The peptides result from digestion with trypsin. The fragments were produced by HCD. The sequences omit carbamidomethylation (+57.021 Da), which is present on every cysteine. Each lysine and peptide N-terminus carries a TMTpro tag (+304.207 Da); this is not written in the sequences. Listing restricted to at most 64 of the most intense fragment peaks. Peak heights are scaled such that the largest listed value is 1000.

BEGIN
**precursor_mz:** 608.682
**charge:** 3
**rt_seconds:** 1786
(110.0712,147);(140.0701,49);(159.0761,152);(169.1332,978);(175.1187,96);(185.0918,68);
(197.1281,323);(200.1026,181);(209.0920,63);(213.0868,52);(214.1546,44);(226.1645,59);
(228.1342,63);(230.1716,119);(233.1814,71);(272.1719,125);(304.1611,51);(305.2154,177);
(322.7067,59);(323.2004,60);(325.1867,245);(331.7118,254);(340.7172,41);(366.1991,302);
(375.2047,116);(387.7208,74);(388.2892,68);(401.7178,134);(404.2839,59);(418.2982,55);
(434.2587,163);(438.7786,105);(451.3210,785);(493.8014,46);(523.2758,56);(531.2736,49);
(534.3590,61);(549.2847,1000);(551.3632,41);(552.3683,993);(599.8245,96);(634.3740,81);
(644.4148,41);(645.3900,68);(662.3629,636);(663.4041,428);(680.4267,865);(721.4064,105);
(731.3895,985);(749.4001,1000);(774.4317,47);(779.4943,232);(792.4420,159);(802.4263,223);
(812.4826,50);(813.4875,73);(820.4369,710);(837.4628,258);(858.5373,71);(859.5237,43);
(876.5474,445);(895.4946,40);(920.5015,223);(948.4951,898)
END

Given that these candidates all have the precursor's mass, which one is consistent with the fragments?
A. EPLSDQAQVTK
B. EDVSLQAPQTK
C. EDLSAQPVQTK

Answer: C

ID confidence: very strong, 99%
Annotated peaks: int(SA) at 159.0761, int(PV-CO) at 169.1332, int(PV) at 197.1281, int(AQ) at 200.1026, y1^2+ at 226.1645, int(VQ) at 228.1342, tag ion at 305.2154, int(QPV) at 325.1867, y3-H2O^2+ at 331.7118, y3^2+ at 340.7172, b1 at 434.2587, y5^2+ at 438.7786, y1 at 451.3210, y6-H2O^2+ at 493.8014, b2-H2O at 531.2736, y2-H2O at 534.3590, b2 at 549.2847, y2 at 552.3683, a3 at 634.3740, b3 at 662.3629, y3-NH3 at 663.4041, y3 at 680.4267, a4 at 721.4064, b4-H2O at 731.3895, b4 at 749.4001, y4 at 779.4943, a5 at 792.4420, b5-H2O at 802.4263, b5 at 820.4369, y5-H2O at 858.5373, y5-NH3 at 859.5237, y5 at 876.5474, a6 at 920.5015, b6 at 948.4951